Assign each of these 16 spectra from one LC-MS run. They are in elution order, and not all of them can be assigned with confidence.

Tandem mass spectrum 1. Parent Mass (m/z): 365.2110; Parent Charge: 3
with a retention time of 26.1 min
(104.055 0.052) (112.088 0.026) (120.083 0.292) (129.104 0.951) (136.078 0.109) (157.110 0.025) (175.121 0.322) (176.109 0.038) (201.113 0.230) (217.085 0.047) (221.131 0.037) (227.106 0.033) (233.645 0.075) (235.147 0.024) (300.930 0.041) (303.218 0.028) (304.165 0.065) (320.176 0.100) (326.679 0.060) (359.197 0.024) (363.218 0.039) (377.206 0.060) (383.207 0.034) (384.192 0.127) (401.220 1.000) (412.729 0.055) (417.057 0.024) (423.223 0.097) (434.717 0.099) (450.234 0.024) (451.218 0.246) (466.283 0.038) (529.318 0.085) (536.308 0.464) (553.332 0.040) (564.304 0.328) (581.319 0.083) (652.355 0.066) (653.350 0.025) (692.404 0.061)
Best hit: RYMLKPER with an M+1 precursor
Estimated confidence: almost certain
Molecular formula: C48H81N15O12S | Backbone bonds with an ion: 6 of 7 | Protein: Alpha-glycerophosphate oxidase (RAK27_15370, A0AAW9JXK7) | Residues whose order the peaks leave open: R1-Y2
Matched peaks:
immonium M: 104.06
immonium R-NH3: 112.09
immonium Y: 136.08
y1-H2O: 157.11
y1: 175.12
y3²⁺: 201.11
int(PE): 227.11
y2: 304.17
b2: 320.18
prec-NH3³⁺: 359.20
y3-H2O: 383.21
y3-NH3: 384.19
y3: 401.22
a3: 423.22
b3: 451.22
y4: 529.32
a4: 536.31
b4: 564.30
b5: 692.40

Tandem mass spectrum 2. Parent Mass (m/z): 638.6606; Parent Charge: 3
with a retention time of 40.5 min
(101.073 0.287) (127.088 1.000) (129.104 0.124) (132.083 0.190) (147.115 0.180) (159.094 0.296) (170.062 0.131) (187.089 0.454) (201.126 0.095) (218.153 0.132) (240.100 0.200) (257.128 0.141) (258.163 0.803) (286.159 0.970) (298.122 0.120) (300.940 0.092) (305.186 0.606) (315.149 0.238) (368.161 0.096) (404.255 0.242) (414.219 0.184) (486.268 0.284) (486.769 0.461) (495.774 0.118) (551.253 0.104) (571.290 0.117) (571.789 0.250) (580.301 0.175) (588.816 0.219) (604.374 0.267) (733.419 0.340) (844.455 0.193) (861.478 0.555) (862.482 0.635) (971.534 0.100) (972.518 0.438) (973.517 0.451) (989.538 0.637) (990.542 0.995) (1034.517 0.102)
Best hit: no peptide assigned

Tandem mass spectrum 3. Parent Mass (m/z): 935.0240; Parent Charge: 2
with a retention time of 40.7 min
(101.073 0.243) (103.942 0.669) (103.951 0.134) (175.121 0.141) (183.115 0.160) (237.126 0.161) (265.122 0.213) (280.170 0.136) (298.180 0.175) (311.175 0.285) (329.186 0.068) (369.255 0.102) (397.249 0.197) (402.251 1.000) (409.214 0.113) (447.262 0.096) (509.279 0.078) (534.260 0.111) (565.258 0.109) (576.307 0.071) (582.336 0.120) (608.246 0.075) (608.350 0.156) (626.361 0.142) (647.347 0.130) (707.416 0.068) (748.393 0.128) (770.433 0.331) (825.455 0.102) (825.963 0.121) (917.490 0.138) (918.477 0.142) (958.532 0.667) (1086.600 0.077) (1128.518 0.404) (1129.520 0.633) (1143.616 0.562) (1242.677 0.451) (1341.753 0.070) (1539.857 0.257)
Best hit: VTQPTVVGQPITAETAQK with an M+1 precursor
Estimated confidence: almost certain
Molecular formula: C81H138N22O28 | Backbone bonds with an ion: 10 of 17 | Protein: Penicillin-binding transpeptidase domain-containing protein (RAK27_15890, A0AAW9JX02) | Residues whose order the peaks leave open: V1-Q3, P4-T5, P10-I11, T15-K18
Matched peaks:
immonium Q: 101.07
b2-H2O: 183.12
int(PTV-H2O): 280.17
int(PTV): 298.18
b3-H2O: 311.18
b3: 329.19
int(PTVV): 397.25
b4-NH3: 409.21
y4: 447.26
b5-H2O: 509.28
y5: 576.31
int(PTVVGQ): 582.34
b6-H2O: 608.35
b6: 626.36
y6: 647.35
b7-H2O: 707.42
y7: 748.39
y15²⁺: 770.43
y16-H2O²⁺: 825.46
y16-H2O²⁺ isotope: 825.96
y9: 958.53
y10: 1086.60
y11: 1143.62
y12: 1242.68
y13: 1341.75
y15: 1539.86

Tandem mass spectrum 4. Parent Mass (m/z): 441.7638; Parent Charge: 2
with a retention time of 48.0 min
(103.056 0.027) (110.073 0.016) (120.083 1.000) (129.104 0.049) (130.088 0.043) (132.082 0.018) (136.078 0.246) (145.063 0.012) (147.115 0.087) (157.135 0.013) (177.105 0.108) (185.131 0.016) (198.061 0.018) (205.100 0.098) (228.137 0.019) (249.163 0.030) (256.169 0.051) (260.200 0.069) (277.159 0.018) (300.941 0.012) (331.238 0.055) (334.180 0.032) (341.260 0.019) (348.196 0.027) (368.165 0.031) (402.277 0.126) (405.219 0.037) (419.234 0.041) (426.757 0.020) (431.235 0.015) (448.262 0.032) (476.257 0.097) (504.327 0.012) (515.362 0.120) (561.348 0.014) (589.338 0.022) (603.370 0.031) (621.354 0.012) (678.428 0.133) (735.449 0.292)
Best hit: FGYLAAIK
Estimated confidence: almost certain
Molecular formula: C44H67N9O10 | Backbone bonds with an ion: 7 of 7 | Peptide ends: one end was not made by the enzyme | Residues whose order the peaks leave open: none
Matched peaks:
immonium F: 120.08
y1-H2O: 129.10
y1-NH3: 130.09
immonium Y: 136.08
y1: 147.12
int(LA-CO): 157.14
a2: 177.11
int(LA): 185.13
b2: 205.10
int(YL-CO): 249.16
int(LAA): 256.17
y2: 260.20
int(YL): 277.16
y3: 331.24
int(GYL): 334.18
int(YLA): 348.20
b3: 368.17
y4: 402.28
int(GYLA): 405.22
int(YLAA): 419.23
y5: 515.36
y6: 678.43
y7: 735.45

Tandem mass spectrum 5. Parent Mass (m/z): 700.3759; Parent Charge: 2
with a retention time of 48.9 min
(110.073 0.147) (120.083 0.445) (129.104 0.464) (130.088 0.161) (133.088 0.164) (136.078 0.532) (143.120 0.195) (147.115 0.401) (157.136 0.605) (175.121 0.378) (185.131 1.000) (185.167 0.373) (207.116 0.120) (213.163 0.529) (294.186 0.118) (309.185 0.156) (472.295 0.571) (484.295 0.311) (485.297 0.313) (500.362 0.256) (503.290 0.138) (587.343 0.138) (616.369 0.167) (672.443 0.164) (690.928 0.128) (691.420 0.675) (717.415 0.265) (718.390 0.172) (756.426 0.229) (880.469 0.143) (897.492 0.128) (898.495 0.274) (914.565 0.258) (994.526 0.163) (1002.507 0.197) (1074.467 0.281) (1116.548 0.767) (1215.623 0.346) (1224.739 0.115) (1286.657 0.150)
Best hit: IAVNN(-nh3)GMTLDQIK
Estimated confidence: about even
Close rivals: IAVN(-nh3)NGMTLDQIK (less likely)
Matched peaks (top candidate):
y1-H2O: 129.10
y1-NH3: 130.09
y1: 147.12
a2: 157.14
b2: 185.13
y4: 503.29
y5: 616.37
y9: 1002.51
y10: 1116.55
y11: 1215.62
y12: 1286.66

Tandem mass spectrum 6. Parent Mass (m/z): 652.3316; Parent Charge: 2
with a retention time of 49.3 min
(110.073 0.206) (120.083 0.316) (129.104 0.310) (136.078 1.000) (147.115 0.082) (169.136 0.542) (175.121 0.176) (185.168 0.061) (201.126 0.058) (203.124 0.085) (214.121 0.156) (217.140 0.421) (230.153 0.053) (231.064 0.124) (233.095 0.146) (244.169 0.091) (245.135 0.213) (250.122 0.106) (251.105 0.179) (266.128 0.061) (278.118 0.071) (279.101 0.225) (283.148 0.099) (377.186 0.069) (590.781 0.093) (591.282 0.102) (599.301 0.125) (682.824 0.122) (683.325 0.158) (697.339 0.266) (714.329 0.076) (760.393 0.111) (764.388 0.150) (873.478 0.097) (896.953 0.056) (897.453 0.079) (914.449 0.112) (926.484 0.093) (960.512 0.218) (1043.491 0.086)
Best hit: N(deam)DISIENLAGEK
Estimated confidence: highly likely
Molecular formula: C54H90N14O23 | Backbone bonds with an ion: 5 of 11 | Protein: Glutamine--fructose-6-phosphate aminotransferase [isomerizing] (glmS, A0AAW9JYT9) | Residues whose order the peaks leave open: N1-D2, E6-E11
Matched peaks:
y1-H2O: 129.10
y1: 147.12
b2: 231.06
y7: 760.39
y8: 873.48
y9: 960.51

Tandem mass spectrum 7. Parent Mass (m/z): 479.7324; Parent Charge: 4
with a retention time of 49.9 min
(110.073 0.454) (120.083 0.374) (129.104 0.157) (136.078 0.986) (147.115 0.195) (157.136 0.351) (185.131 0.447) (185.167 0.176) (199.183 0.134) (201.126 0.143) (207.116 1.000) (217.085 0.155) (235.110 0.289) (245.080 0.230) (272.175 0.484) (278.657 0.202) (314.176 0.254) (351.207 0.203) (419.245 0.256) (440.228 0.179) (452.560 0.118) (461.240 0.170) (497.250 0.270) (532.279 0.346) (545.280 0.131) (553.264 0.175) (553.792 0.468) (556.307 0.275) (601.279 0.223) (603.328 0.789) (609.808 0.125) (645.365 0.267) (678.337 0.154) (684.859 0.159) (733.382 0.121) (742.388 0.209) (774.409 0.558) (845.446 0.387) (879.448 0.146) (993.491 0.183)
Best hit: IDEMAHLGEDTFHFPR with an M+1 precursor
Estimated confidence: highly likely
Molecular formula: C85H123N23O26S | Backbone bonds with an ion: 7 of 15 | Protein: tRNA N6-adenosine threonylcarbamoyltransferase (tsaD, A0AAW9JZ92) | Residues whose order the peaks leave open: D2-A5, G8-F12, P15-R16
Matched peaks:
immonium H: 110.07
immonium F: 120.08
a2: 201.13
y2: 272.18
y4²⁺: 278.66
y3: 419.25
y11³⁺: 452.56
y9²⁺: 553.26
y4: 556.31
y15³⁺: 601.28
y10²⁺: 609.81
y11²⁺: 678.34

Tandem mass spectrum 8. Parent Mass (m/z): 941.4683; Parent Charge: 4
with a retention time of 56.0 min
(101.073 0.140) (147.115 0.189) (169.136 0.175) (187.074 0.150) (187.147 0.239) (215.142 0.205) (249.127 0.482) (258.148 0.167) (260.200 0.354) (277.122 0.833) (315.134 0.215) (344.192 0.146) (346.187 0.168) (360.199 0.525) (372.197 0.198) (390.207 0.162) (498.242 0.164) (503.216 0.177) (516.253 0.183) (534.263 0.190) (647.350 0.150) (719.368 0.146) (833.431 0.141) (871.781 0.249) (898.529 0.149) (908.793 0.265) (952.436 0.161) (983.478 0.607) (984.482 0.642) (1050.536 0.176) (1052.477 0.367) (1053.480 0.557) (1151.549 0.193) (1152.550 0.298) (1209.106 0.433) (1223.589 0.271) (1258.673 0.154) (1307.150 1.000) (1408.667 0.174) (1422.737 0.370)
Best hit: EFISGLSTGEQPVSTESAYISHQLC(cam)HQIVMGDIK with an M+1 precursor
Estimated confidence: about even
Close rivals: EFISGLSTGEQ(deam)PVSTESAYISHQLC(cam)HQIVMGDIK (less likely)
Protein: Gfo/Idh/MocA family oxidoreductase (RAK27_11270, A0AAW9K3D4)
Matched peaks (top candidate):
immonium Q: 101.07
y1: 147.12
int(GE): 187.07
a2: 249.13
int(ISG): 258.15
y2: 260.20
b2: 277.12
int(GEQ): 315.13
b3-H2O: 372.20
b3: 390.21
b5-H2O: 516.25
b5: 534.26
b6: 647.35
y14²⁺: 833.43
y23³⁺: 871.78
y18²⁺: 1050.54
b22-NH3²⁺: 1152.55
y21²⁺: 1209.11
y23²⁺: 1307.15

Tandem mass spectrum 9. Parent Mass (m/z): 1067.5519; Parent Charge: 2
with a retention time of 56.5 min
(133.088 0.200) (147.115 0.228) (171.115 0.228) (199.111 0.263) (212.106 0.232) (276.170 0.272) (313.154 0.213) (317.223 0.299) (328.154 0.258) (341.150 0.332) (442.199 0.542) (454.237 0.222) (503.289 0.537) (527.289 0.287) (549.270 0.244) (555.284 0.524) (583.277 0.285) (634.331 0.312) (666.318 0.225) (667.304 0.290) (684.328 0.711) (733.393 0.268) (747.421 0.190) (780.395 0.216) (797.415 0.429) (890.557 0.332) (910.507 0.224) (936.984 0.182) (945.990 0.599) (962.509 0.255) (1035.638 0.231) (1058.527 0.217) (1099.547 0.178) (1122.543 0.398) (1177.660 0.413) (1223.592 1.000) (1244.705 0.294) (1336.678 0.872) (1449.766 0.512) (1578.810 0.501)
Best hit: TPENLEIITC(cam)SQLMGEGIK with an M+1 precursor
Estimated confidence: almost certain
Molecular formula: C90H153N23O32S2 | Backbone bonds with an ion: 14 of 18 | Protein: Putative ribose-phosphate pyrophosphokinase (prs, A0AAW9K5U8) | Residues whose order the peaks leave open: T1-P2, S11-Q12, G15-E16, G17-I18
Matched peaks:
y1: 147.12
a2: 171.12
b2: 199.11
y3: 317.22
b3: 328.15
int(PEN): 341.15
b4: 442.20
int(PENL): 454.24
y5: 503.29
a5: 527.29
b5: 555.28
int(PENLE): 583.28
y6: 634.33
b6-H2O: 666.32
b6-NH3: 667.30
b6: 684.33
y7: 747.42
b7-NH3: 780.40
b7: 797.42
b8: 910.51
y9: 962.51
prec-NH3²⁺: 1058.53
y10: 1122.54
y11: 1223.59
y12: 1336.68
y13: 1449.77
y14: 1578.81

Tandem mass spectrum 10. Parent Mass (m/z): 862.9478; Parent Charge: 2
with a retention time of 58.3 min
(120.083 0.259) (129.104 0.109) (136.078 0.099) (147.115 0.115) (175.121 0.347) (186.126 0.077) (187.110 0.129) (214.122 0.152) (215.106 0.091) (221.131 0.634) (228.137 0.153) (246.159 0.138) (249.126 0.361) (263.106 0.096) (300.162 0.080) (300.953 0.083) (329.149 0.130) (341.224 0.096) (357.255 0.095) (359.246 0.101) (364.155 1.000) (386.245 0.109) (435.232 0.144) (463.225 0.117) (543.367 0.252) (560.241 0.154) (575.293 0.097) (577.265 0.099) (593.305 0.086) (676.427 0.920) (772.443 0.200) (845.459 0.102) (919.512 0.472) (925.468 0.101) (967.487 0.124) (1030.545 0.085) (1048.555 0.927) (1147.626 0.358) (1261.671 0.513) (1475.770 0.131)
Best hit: TFDVNVEFNDALLAR with an M+1 precursor
Estimated confidence: almost certain
Molecular formula: C77H118N20O25 | Backbone bonds with an ion: 11 of 14 | Protein: CdaR family protein (RAK27_02350, A0AAW9K137) | Residues whose order the peaks leave open: T1-F2, N9-D10, A11-L12
Matched peaks:
immonium F: 120.08
y1: 175.12
int(VN-CO): 186.13
int(DV-CO): 187.11
int(VN): 214.12
int(DV): 215.11
a2: 221.13
y2: 246.16
b2: 249.13
int(FD): 263.11
int(DAL): 300.16
int(DVN): 329.15
y3: 359.25
b3: 364.16
a4: 435.23
b4: 463.23
y5: 543.37
b5-NH3: 560.24
b5: 577.27
y7: 772.44
y8: 919.51
y9-H2O: 1030.55
y9: 1048.56
y10: 1147.63
y11: 1261.67
y13: 1475.77

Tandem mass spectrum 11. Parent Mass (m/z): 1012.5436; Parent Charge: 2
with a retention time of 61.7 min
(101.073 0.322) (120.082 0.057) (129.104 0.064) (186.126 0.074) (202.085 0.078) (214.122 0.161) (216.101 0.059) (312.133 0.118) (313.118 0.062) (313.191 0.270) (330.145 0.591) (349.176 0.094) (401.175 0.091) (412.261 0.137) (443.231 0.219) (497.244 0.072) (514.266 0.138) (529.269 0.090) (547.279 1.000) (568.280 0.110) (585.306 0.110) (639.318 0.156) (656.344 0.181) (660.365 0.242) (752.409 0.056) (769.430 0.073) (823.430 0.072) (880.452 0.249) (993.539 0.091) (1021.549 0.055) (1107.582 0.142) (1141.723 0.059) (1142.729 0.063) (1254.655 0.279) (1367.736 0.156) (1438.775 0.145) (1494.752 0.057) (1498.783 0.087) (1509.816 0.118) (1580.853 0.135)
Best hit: NSQIAAAIFNLGYLPTSDK with an M+1 precursor
Estimated confidence: almost certain
Molecular formula: C91H143N23O29 | Backbone bonds with an ion: 14 of 18 | Protein: Class I SAM-dependent methyltransferase (RAK27_15310, A0AAW9KD34) | Residues whose order the peaks leave open: N1-S2, P15-T16, S17-K19
Matched peaks:
immonium Q: 101.07
immonium F: 120.08
y1-H2O: 129.10
b2: 202.09
int(AAA): 214.12
int(SQ): 216.10
b3-H2O: 312.13
b3-NH3: 313.12
int(QIA): 313.19
b3: 330.15
y3: 349.18
b4: 443.23
b5-NH3: 497.24
b5: 514.27
y5-H2O: 529.27
y5: 547.28
b6-NH3: 568.28
b6: 585.31
b7-NH3: 639.32
b7: 656.34
y6: 660.37
b8-NH3: 752.41
b8: 769.43
y7: 823.43
y8: 880.45
y9: 993.54
y10: 1107.58
y11: 1254.66
y12: 1367.74
y13: 1438.78
y14: 1509.82
y15: 1580.85

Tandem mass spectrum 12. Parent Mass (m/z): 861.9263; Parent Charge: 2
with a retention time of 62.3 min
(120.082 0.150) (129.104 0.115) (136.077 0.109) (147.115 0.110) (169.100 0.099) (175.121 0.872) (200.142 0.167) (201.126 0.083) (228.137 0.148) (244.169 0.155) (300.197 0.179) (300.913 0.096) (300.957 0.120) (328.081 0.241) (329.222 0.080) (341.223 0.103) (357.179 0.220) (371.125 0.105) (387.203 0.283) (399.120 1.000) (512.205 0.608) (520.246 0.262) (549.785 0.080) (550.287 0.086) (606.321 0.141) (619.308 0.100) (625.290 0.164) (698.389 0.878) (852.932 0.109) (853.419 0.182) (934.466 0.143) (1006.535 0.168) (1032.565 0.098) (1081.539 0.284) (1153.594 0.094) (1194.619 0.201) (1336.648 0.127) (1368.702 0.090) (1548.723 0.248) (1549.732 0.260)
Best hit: DN(-nh3)DAIIFFNFRPDR
Estimated confidence: about even
Matched peaks:
immonium F: 120.08
y1: 175.12
b3: 328.08
a4: 371.13
y3: 387.20
b4: 399.12
b5: 512.21
y8²⁺: 549.79
y8²⁺ isotope: 550.29
y9²⁺: 606.32
b6: 625.29
y11²⁺: 698.39
prec-NH3²⁺: 853.42
y7-NH3: 934.47
y8-NH3: 1081.54
y9-NH3: 1194.62
b11: 1336.65
b13: 1548.72
b13 isotope: 1549.73

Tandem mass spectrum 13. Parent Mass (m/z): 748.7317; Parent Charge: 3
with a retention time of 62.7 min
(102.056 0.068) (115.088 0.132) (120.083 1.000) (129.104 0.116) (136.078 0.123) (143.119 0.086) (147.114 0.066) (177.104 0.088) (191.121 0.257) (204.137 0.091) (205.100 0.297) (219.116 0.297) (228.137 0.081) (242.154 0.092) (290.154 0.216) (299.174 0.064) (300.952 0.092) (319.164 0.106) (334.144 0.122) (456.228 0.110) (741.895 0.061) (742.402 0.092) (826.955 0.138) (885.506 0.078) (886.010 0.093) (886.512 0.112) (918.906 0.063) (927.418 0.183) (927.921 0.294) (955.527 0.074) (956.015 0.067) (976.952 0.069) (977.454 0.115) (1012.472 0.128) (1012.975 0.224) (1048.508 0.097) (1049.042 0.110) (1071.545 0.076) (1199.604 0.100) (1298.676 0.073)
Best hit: FGESGLGLAIVQQLM(ox)NLHDGK with an M+1 precursor
Estimated confidence: almost certain
Molecular formula: C98H159N27O31S | Backbone bonds with an ion: 11 of 20 | Protein: histidine kinase (RAK27_01160, A0AAW9JX31) | Residues whose order the peaks leave open: F1-G2, S4-L6, G7-L8, A9-I10, Q13-L17
Matched peaks:
immonium E: 102.06
immonium F: 120.08
y1-H2O: 129.10
y1: 147.11
a2: 177.10
y2: 204.14
b2: 205.10
int(VQ): 228.14
int(QL): 242.15
y3: 319.16
b3: 334.14
y4: 456.23
y13²⁺: 741.90
prec-H2O³⁺: 742.40
y15²⁺: 826.96
y18²⁺: 955.53
b20²⁺: 1049.04
y9: 1071.55
y10: 1199.60
y11: 1298.68

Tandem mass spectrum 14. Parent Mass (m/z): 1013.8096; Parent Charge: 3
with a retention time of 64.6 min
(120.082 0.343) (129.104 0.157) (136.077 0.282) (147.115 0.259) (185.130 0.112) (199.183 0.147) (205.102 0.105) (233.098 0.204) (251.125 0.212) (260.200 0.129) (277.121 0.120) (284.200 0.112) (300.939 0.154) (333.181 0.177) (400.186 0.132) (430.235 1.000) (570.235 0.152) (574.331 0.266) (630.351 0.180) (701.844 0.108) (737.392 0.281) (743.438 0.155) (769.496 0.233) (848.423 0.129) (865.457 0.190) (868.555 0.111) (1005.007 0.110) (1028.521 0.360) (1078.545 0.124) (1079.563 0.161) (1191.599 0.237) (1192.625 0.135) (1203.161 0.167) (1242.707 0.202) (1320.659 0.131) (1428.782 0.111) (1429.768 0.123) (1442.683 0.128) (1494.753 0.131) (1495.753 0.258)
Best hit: MFDSTELKFDDIFEEYYQYGQELK with an M+1 precursor
Estimated confidence: about even
Matched peaks:
immonium F: 120.08
y1-H2O: 129.10
immonium Y: 136.08
y1: 147.12
a2: 251.13
y2: 260.20
y5: 574.33
y6: 737.39
y7-NH3: 848.42
y7: 865.46
y8: 1028.52
b12: 1442.68

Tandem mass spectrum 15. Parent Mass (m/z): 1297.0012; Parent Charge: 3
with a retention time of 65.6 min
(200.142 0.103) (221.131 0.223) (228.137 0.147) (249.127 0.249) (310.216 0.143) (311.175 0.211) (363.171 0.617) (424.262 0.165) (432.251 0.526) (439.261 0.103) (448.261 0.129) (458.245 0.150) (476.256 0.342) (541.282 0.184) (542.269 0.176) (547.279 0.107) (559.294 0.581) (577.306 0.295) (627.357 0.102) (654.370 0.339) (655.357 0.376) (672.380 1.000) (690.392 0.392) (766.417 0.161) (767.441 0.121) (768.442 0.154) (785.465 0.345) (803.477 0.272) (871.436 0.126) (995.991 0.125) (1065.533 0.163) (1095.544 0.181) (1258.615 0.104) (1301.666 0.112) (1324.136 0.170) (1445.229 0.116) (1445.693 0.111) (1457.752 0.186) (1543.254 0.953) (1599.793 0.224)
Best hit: TFNLTIIPVLEGGNVAEEPYTGDGVHVNSGFLDGLDK with an M+1 precursor
Estimated confidence: highly likely
Molecular formula: C174H267N43O58 | Backbone bonds with an ion: 13 of 36 | Protein: Leucine--tRNA ligase (leuS, A0AAW9K734) | Residues whose order the peaks leave open: T1-F2, P8-E11, G12-E18, P19-D23, G24-V25, H26-V27, N28-L32, G34-K37
Matched peaks:
int(NL-CO): 200.14
a2: 221.13
int(NL): 228.14
b2: 249.13
int(IPV): 310.22
b3: 363.17
y4: 432.25
int(PVLE): 439.26
a4: 448.26
b4-H2O: 458.25
b4: 476.26
y5: 547.28
b5-H2O: 559.29
b5: 577.31
b6-H2O: 672.38
b6: 690.39
b7-H2O: 785.47
b7: 803.48
y19²⁺: 995.99
y10: 1065.53
y12: 1301.67
y26²⁺: 1324.14
y14: 1457.75
y30²⁺: 1543.25
y31²⁺: 1599.79

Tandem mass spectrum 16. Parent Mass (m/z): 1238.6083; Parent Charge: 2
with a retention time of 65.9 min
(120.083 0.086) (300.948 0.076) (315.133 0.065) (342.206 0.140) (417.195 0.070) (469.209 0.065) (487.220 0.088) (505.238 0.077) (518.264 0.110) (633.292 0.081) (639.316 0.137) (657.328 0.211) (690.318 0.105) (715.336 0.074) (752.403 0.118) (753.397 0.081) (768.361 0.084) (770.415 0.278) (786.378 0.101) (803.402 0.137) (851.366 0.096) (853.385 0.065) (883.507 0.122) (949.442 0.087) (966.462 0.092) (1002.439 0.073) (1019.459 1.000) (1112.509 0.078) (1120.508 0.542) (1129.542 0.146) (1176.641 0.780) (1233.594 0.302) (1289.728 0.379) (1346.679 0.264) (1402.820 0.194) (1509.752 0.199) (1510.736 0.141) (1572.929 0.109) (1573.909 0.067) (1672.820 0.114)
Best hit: IDLFENAYYLLTPASMDEQNK with an M+1 precursor
Estimated confidence: almost certain
Molecular formula: C111H167N25O37S | Backbone bonds with an ion: 10 of 20 | Protein: Prephenate dehydrogenase (RAK27_03170, A0AAW9JZR2) | Residues whose order the peaks leave open: I1-L3, F4-A7, P13-A14, S15-M16, E18-K21
Matched peaks:
immonium F: 120.08
int(ENA): 315.13
b3: 342.21
int(DLFE): 505.24
y4: 518.26
y5: 633.29
b6-NH3: 715.34
b7-NH3: 786.38
b7: 803.40
y7: 851.37
b8-NH3: 949.44
b8: 966.46
y9-NH3: 1002.44
y9: 1019.46
b9-NH3: 1112.51
y10: 1120.51
b9: 1129.54
y11: 1233.59
y12: 1346.68
y13: 1509.75
y14: 1672.82

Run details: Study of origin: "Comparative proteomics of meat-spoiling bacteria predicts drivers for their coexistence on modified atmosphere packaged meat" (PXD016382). Sample conditions: material: bacterial cells; medium: meat simulation medium; time: exponential growth phase. The proteins underwent trypsin digestion. Instrument = Q Exactive HF-X; fragmentation = HCD.